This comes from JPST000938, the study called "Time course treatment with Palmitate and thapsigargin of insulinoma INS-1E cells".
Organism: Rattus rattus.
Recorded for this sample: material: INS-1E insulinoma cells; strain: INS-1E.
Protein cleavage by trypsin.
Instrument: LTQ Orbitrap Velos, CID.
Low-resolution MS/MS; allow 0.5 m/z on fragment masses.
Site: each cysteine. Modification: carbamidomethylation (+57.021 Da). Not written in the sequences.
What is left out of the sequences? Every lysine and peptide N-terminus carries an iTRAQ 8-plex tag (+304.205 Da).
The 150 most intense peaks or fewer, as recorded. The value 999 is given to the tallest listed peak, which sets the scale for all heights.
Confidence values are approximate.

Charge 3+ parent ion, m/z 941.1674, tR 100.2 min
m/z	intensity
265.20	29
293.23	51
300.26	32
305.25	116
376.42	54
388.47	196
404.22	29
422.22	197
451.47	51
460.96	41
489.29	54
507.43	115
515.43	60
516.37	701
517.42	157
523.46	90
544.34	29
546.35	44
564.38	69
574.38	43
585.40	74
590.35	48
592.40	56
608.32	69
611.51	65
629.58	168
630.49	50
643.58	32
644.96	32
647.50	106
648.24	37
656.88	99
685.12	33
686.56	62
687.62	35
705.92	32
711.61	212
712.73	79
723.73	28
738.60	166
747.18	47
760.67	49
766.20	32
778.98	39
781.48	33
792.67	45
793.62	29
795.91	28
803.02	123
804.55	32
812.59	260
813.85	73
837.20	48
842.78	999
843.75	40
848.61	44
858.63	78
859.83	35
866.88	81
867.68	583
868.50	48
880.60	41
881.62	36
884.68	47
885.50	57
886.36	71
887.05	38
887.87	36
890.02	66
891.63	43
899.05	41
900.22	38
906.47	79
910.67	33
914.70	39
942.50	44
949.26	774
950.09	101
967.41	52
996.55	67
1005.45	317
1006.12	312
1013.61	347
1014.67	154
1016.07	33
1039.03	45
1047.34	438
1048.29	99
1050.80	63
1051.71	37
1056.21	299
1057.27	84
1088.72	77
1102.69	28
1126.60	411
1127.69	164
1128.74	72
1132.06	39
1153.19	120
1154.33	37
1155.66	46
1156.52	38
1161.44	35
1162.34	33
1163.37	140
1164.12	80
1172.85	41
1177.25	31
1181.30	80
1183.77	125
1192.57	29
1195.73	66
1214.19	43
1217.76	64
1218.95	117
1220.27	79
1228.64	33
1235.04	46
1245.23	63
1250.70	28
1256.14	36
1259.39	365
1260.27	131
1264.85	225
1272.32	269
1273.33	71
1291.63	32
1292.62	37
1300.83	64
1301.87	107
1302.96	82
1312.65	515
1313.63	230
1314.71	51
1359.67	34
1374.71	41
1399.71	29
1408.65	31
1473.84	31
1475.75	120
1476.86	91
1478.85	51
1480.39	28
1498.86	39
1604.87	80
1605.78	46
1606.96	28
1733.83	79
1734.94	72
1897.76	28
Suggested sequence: AFYNNVLGEYEEYITKLF, 0.99
Molecular formula: C120[13C]14H197N27[15N]2O37
Calculated mass: 2820.4836 Da
Intensity explained: 42%
Backbone bonds with an ion: 14 of 17
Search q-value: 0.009
Protein match: Ornithine aminotransferase, mitochondrial (Oat, P04182)
Location: 114-131
Explained peaks:
mz,ion
711.61,y3 +KLF
812.59,y4 +T
1088.72,y6 +YI
1217.76,y7 +E
848.61,y11²⁺
376.42,b1 +A
523.46,b2 +F
686.56,b3 +Y
1013.61,b6 +NNV
507.43,b6²⁺
1126.60,b7 +L
1183.77,b8 +G
1312.65,b9 +E
656.88,b9²⁺
1475.75,b10 +Y
738.60,b10²⁺
1604.87,b11 +E
803.02,b11²⁺
1733.83,b12 +E
867.68,b12²⁺
949.26,b13²⁺ +Y
1005.45,b14²⁺ +I
1056.21,b15²⁺ +T
1272.32,b16²⁺ +K
1047.34,b15-H2O²⁺
687.62,b3 isotope
712.73,y3 isotope
1014.67,b6 isotope
1127.69,b7 isotope
1313.63,b9 isotope
1476.86,b10 isotope
1605.78,b11 isotope
1734.94,b12 isotope